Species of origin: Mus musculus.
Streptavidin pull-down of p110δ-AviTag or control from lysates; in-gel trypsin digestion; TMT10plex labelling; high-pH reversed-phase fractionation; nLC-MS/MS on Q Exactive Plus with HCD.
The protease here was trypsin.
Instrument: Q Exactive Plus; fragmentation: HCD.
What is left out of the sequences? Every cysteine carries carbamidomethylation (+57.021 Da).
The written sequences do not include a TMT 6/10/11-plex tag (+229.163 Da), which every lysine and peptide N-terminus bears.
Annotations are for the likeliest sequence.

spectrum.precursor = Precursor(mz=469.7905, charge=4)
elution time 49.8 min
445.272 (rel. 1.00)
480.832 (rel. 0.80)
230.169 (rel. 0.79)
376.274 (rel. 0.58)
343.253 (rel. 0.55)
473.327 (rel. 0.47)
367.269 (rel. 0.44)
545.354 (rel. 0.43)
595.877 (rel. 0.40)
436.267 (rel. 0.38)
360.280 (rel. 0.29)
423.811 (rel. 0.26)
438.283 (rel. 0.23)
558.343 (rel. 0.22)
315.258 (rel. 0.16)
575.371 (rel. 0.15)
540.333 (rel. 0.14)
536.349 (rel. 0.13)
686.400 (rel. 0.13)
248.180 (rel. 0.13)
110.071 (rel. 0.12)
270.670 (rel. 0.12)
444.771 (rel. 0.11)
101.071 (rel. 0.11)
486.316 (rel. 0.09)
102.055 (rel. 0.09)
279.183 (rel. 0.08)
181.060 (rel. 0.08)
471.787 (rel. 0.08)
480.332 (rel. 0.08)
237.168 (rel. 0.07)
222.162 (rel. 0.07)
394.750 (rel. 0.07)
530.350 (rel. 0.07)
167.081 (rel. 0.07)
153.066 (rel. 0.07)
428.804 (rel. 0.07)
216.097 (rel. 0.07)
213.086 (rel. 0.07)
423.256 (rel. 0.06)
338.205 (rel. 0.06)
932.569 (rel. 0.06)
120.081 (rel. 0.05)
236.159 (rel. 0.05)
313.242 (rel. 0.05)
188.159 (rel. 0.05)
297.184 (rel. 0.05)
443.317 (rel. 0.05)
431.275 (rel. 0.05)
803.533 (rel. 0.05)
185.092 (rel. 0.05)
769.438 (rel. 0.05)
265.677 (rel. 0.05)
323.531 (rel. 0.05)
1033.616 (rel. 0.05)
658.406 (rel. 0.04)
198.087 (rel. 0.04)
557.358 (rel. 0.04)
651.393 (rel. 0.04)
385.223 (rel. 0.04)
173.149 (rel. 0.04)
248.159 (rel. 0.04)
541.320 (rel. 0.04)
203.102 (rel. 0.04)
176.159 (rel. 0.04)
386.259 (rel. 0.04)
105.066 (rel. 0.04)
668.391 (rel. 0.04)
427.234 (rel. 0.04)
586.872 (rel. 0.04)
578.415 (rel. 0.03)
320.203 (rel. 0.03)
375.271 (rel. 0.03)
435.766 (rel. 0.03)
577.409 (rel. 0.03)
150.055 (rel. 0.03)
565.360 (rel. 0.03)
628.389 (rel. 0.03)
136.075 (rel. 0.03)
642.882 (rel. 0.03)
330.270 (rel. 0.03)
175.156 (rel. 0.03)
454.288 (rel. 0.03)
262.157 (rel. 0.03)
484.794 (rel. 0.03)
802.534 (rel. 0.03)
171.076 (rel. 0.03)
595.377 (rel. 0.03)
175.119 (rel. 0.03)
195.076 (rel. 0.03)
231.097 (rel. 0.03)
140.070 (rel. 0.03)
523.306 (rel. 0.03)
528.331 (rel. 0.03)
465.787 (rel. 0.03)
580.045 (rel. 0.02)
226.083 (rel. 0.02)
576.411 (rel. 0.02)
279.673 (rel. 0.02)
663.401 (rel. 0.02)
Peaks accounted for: y1 +K (376.274) | y2 2+ +K (367.269) | y3 2+ +L (423.811) | y4 2+ +N (480.832) | y5 2+ +E (545.354) | y6 2+ +T (595.877) | b1 +L (343.253) | b3 +QS (558.343) | b4 +Q (686.400) | y5-H2O 2+ (536.349) | y6-H2O 2+ (586.872) | y7-NH3 2+ (651.393) | b2-NH3 (454.288) | b3-H2O (540.333) | b3-NH3 (541.320) | b4-H2O (668.391) | b5-H2O (769.438) | a1 (315.258) | a2 (443.317) | a3 (530.350) | a4 (658.406) | immonium Q (101.071) | immonium E (102.055) | whole tag (230.169)
Peptide matches:
1) LQSQTENLKK [high, 99%]
Mods: only the fixed ones
Precursor error: -3.7 ppm
Share of listed intensity explained: 49%
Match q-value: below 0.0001